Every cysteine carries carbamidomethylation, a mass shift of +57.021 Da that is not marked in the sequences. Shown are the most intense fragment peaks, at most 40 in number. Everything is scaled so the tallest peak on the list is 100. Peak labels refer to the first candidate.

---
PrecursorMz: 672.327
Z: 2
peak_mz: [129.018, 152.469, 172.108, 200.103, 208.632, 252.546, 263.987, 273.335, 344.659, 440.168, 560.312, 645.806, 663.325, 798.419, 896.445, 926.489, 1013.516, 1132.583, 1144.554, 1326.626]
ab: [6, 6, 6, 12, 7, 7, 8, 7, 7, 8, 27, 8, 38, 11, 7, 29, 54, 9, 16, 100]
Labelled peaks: 560.312 -> y6, 798.419 -> y8, 926.489 -> y10, 1013.516 -> y11, 1144.554 -> y12, 200.103 -> b2, 172.108 -> a2, 663.325 -> p-H2O++
Proposed sequence: QAMSGATHSAGGLR
Confidence in the match: fairly confident, 90%
Calculated mass: 1342.6412 Da
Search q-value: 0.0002
Neutral mass: 1342.639 Da
Order not fixed by the main ion series: Q1-A2, G5-A6, T7-H8, S9-R14

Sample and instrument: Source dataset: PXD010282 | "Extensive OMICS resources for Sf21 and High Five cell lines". The study's record names Spodoptera frugiperda and Trichoplusia ni. The sample: strain: High Five; material: cells; extract: tryptic peptides, high pH reversed-phase prefractionated; method: MaxQuant Andromeda peak list, HCD FTMS. Peptides were produced with trypsin as the protease. Peaks come from MaxQuant's processed lists, in which most multiply charged fragments are given as 1+.